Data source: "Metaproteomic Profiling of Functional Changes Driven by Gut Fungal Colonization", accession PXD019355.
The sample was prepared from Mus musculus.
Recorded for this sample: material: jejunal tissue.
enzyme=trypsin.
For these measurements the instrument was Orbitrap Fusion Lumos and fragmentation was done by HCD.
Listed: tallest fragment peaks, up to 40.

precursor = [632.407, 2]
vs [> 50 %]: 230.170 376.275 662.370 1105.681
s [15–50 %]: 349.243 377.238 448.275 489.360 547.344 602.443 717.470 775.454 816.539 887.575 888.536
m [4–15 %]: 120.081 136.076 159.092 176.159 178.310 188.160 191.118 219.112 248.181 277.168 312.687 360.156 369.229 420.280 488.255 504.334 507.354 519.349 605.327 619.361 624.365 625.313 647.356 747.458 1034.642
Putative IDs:
* (+229.16)-FAVDIIK(+229.16) [0.99]
Modifications: a TMT 6/10/11-plex tag on the N-terminus and a TMT 6/10/11-plex tag on K7 | Elemental formula: C55[13C]8H104N10[15N]2O14 | Monoisotopic mass: 1262.8004 Da | Intensity explained: 68% | From protein: Inorganic pyrophosphatase (Ppa1, Q9D819) | Organism: Mus musculus
Fragment assignments:
y1	376.28
y2	489.36
y3	602.44
y4	717.47
y5	816.54
y6	887.58
b1	377.24
b2	448.28
b3	547.34
b4	662.37
b5	775.45
b6	888.54
a1	349.24
a2	420.28
a3	519.35
a5	747.46
imm(F)	120.08
cleaved tag	230.17